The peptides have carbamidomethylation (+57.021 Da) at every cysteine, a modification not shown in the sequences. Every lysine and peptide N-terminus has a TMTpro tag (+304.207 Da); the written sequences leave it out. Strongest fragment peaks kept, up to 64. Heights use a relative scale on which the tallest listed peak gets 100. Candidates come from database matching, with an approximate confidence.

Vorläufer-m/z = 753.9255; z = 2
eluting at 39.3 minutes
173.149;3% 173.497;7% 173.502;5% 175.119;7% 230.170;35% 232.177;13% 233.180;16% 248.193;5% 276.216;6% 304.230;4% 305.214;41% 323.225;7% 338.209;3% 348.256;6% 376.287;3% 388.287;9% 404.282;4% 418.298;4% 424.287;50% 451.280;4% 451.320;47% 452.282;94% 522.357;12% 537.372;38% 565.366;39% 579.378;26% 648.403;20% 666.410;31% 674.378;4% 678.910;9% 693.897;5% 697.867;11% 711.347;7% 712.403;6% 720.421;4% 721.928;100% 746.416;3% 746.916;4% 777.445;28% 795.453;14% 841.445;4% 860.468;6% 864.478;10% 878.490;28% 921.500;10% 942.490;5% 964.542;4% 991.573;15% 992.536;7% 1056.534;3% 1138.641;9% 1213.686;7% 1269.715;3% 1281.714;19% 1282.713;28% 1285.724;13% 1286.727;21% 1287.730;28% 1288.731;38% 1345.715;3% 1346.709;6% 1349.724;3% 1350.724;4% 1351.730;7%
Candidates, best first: {"FIM[Oxidation]ESGAK": "secure, 99%"}
Modified residues: oxidation on M3; Molecular formula: C55[13C]14H113N11[15N]4O19S; Theoretical neutral mass: 1505.8409 Da; Error: -3.0 ppm; Bond coverage: 7 of 7; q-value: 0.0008; Measured neutral mass: 1505.836 Da; Residues whose order the peaks leave open: none
Peak annotations:
305.214	tag ion
424.287	a1
451.320	y1
452.282	b1
522.357	y2
537.372	a2
565.366	b2
579.378	y3
648.403	y4-H2O
666.410	y4
712.403	b3
721.928	parent-CH4SO²⁺
777.445	y5-H2O
795.453	y5
841.445	b4
864.478	b5-CH4SO
878.490	y6-CH4SO
921.500	b6-CH4SO
942.490	y6
991.573	y7-CH4SO
992.536	b7-CH4SO
1056.534	b7

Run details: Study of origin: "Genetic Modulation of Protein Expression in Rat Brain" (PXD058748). Biological source: Rattus norvegicus. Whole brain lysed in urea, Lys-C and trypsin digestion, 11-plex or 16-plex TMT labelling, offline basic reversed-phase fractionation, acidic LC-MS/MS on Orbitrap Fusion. Sample conditions: material: whole brain. For digestion, trypsin was used. Measured on Orbitrap Fusion (HCD).